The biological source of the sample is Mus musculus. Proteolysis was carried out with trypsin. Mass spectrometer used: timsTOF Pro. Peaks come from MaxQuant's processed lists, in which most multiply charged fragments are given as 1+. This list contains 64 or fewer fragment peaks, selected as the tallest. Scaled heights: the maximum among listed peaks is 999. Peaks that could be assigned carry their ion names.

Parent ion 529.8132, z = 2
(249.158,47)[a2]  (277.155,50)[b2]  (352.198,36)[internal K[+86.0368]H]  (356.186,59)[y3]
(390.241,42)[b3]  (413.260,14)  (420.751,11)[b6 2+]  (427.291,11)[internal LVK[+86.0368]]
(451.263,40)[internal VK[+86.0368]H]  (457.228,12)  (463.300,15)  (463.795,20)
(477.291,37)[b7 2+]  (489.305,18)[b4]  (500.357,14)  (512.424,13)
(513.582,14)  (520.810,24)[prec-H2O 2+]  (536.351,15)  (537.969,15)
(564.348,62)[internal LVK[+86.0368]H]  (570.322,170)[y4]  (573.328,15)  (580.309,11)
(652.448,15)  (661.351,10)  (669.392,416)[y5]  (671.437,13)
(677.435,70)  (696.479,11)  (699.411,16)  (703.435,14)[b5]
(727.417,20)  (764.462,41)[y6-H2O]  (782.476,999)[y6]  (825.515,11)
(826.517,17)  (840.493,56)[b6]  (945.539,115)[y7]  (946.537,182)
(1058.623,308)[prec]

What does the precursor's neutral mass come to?
The value is 1057.612 Da, the product of (m/z − 1.00728) and 2.

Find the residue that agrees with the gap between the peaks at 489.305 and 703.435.
The gap comes to 214.130. The residue that fits is lysine (K) with hydroxyisobutyrylation, residue mass 214.132.

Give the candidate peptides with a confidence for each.
LYLVK[+86.0368]HLS
P(correct): 90%
Next best: none close

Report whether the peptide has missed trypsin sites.
Zero missed sites.

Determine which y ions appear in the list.
y3, y4, y5, y6 and y7.

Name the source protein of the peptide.
SH2/SH3 adapter protein Nck1 (Nck1, Q99M51), residues 370 to 377; it is shared, with other genes numbering 1.